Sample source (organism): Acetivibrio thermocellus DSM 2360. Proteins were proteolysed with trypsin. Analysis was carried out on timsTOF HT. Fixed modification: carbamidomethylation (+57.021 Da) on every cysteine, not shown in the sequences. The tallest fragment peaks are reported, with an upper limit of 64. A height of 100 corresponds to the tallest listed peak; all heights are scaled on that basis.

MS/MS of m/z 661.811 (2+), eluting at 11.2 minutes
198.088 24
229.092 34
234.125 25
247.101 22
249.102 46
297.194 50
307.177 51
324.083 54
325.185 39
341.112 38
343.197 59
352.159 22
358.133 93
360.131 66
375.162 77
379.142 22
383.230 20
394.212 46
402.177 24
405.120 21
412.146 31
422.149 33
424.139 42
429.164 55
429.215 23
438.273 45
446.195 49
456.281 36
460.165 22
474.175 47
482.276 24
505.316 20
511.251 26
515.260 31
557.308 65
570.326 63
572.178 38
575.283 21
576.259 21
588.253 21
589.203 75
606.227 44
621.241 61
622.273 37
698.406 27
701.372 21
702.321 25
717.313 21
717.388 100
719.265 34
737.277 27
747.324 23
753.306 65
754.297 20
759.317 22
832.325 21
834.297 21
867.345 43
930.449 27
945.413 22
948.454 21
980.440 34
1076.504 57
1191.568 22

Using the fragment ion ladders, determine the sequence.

The neutral mass is 1321.607 Da for the 2+ precursor at m/z 661.811.

y ladder (C-terminus first), start = water + proton (19.018):
y2 247.101: +228.083 = tentatively M + P, or N + N, order unknown
y3 375.162: +128.061 = Q
y4 446.195: +71.033 = A
y5 606.227: +160.032 = C(+57.02)
y6 753.306: +147.079 = F
y7 867.345: +114.039 = N
y8 980.440: +113.095 = L/I
Subtracting the last y ion from MH+: 342.17 = tentatively R + W, order unknown

b series | from N-terminus | start H+ (1.007):
b ion 343.197: +342.190 = tentatively R + W, order unknown
b ion 456.281: +113.084 = L/I
b ion 570.326: +114.045 = N
b ion 717.388: +147.062 = F
b ion 948.454: +231.066 = tentatively A + C(+57.02), order unknown
b ion 1076.504: +128.050 = Q
Last b ion to MH+ minus water: 228.10 = tentatively D + L/I, or E + V, or M + P, or N + N, order unknown

That gives [342.190 Da]LNFCAQ[228.083 Da]; these steps do not settle the rest. Each L may be isoleucine.

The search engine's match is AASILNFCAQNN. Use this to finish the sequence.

- AASI: calculated 342.190, observed 342.190
- NN: calculated 228.086, observed 228.083
Calculated mass 1321.608 Da; observed 1321.607 Da.

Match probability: 99%
What each peak is:
229.092 y2-H2O
247.101 y2
325.185 b4-H2O
343.197 b4
358.133 y3-NH3
360.131 internal-CAQ
375.162 y3
379.142 internal-FCA
422.149 internal-NFC
429.164 y4-NH3
438.273 b5-H2O
446.195 y4
456.281 b5
474.175 internal-CAQN
570.326 b6
589.203 y5-NH3
606.227 y5
717.388 b7
753.306 y6
867.345 y7
930.449 b9-H2O
948.454 b9
980.440 y8
1076.504 b10